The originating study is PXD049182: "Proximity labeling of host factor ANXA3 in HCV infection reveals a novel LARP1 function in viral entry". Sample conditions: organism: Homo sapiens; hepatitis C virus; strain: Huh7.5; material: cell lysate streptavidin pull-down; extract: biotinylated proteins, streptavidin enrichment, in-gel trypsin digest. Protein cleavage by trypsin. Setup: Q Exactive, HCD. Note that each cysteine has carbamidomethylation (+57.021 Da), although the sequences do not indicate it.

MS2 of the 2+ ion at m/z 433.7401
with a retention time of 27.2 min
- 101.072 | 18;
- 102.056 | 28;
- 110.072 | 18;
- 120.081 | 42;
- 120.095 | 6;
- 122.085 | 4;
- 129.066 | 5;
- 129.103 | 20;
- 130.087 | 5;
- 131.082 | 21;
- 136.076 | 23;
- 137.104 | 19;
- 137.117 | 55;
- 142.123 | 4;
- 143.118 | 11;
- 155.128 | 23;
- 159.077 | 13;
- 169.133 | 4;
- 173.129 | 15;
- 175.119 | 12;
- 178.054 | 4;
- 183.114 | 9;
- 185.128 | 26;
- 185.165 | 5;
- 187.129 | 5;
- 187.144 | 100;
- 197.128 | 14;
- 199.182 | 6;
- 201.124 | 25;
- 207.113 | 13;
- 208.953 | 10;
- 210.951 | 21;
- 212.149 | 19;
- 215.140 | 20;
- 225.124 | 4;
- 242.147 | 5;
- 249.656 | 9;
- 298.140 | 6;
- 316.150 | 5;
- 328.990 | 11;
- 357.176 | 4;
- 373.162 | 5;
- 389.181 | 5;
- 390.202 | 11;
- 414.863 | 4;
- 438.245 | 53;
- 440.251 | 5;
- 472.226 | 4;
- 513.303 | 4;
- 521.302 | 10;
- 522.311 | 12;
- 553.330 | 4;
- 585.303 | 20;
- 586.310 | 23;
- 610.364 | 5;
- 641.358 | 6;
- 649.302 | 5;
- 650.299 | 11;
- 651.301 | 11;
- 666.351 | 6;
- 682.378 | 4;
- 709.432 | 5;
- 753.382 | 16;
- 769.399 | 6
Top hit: LSDIPEGK[Label:13C(6)15N(2)]
Chance of being right: 99%
Modifications: a heavy SILAC label on K8
Elemental formula: C31[13C]6H63N7[15N]2O14
Theoretical neutral mass: 865.4636 Da
Precursor mass error: +2.3 ppm
Share of listed intensity explained: 29%
Cleavages seen: 6 of 7
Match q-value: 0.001
Observed mass: 865.466 Da
Order not fixed by the main ion series: P5-E6
Interpreted peaks: 155.128 = y1; 212.149 = y2; 438.245 = y4; 666.351 = y6; 753.382 = y7; 201.124 = b2; 316.150 = b3; 137.117 = y1-H2O; 183.114 = b2-H2O; 298.140 = b3-H2O; 173.129 = a2; 102.056 = imm E